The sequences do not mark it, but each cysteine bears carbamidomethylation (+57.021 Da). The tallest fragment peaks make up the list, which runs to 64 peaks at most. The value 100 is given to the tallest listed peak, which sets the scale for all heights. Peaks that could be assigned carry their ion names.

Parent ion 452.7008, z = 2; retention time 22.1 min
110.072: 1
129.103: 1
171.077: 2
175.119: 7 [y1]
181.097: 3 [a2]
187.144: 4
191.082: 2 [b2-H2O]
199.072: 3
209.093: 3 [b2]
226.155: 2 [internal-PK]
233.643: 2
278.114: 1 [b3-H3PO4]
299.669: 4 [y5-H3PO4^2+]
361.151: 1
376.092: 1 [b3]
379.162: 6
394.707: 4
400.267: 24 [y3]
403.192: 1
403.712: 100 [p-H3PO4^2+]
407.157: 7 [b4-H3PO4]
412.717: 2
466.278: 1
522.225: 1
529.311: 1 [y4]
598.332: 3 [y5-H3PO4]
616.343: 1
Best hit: [-17.0265]-QPS[+79.9663]EPKR (98%)
Modified residues: cyclisation to pyroglutamate on the N-terminus and phosphorylation on S3
Calculated mass: 903.3851 Da
Matched intensity: 83%
Backbone bonds with an ion: 4 of 6
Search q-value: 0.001
Protein match: Ras-related protein Rab-22A (RAB22A, Q9UL26)
Position in protein: 185-191
Taxon: Homo sapiens
Neutral mass: 903.387 Da
Order not fixed by the main ion series: Q1-P2, P5-K6

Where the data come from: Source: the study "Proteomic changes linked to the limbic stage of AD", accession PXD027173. Sample species: Homo sapiens. Cryostat sections lysed in SDS/DTT, alkylated, ethanol precipitated; lysines chemically acetylated with NAS-d3 for global/acetylome, or Fe(III)-IMAC phosphopeptide enrichment; tryptic digestion; nanoLC C18 on Q Exactive HF-X, top20 or top15 DDA. Experimental condition: material: brain tissue, hippocampal formation; clinical group: Alzheimer's disease (Braak stage III-IV); extract: Fe(III)-IMAC phosphopeptide enrichment. Enzymatic digestion was performed using trypsin. Fragmentation was done with HCD.